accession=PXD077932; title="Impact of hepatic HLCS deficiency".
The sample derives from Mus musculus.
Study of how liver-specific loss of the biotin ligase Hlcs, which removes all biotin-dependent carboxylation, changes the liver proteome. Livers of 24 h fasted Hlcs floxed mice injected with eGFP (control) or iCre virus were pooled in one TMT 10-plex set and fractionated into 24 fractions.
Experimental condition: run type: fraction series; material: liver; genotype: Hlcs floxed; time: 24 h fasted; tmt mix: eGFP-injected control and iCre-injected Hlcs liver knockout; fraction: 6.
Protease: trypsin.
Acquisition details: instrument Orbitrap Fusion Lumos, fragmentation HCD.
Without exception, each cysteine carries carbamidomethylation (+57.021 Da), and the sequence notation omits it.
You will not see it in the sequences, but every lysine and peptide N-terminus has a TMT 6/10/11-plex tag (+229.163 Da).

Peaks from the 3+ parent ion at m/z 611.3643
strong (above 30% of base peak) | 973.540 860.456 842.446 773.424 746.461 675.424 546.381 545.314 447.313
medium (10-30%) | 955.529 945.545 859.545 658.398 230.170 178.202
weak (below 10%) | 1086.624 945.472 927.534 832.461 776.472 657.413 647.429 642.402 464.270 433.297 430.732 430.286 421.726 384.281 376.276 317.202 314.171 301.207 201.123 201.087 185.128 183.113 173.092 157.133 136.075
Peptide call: SLDLDSIIAEVKA
ID confidence: 99%
Modified residues: only the fixed ones; Elemental formula: C76[13C]8H144N16[15N]2O26; Precursor error: +0.1 ppm; Matched intensity: 90%; Backbone bonds with an ion: 11 of 12; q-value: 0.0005; Residues whose order the peaks leave open: K12-A13
Peak assignments:
157.133  int(IA-CO)
173.092  int(AE-CO)
183.113  int(SI-H2O)
185.128  int(IA)
201.087  int(AE)
201.123  int(SI)
230.170  tag ion
314.171  int(IAE)
317.202  b1
430.286  b2
447.313  y2
545.314  b3
546.381  y3
657.413  y4-H2O
658.398  b4
675.424  y4
746.461  y5
773.424  b5
832.461  a6
842.446  b6-H2O
859.545  y6
860.456  b6
945.545  a7
955.529  b7-H2O
973.540  b7
1086.624  b8